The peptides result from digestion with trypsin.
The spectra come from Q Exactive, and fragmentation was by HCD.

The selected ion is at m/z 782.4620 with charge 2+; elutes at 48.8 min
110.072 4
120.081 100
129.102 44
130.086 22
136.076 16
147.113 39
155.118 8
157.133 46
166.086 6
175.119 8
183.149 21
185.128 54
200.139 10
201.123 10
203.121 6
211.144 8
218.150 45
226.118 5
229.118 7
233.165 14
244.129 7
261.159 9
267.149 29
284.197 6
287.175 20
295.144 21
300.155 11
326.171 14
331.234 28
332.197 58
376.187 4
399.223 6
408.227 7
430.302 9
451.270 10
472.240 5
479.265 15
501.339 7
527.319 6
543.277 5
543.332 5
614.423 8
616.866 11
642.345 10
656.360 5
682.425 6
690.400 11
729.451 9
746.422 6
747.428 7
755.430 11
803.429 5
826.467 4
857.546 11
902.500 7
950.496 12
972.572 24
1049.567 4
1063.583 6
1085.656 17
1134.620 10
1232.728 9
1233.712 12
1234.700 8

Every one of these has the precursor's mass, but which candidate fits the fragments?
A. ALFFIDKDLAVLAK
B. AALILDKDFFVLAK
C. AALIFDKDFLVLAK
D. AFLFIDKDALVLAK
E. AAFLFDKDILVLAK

ALFFIDKDLAVLAK, choice A.

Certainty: 0.99
Peak identities:
immonium F 120.08
y1-H2O 129.10
y1-NH3 130.09
y1 147.11
a2 157.13
b2 185.13
y2-H2O 200.14
y2-NH3 201.12
y2 218.15
int(ID) 229.12
int(LF-CO) 233.17
int(DK) 244.13
int(LF) 261.16
int(FF-CO) 267.15
int(LAV) 284.20
int(FF) 295.14
int(DLA) 300.16
y3 331.23
b3 332.20
int(FID) 376.19
int(DLAV) 399.22
int(LFF) 408.23
y4 430.30
a4 451.27
int(IDKD) 472.24
b4 479.27
y5 501.34
y10²⁺ 543.33
y6 614.42
y11²⁺ 616.87
y12²⁺ 690.40
y7 729.45
y8 857.55
b8 950.50
y9 972.57
b9 1063.58
y10 1085.66
b10 1134.62
y11 1232.73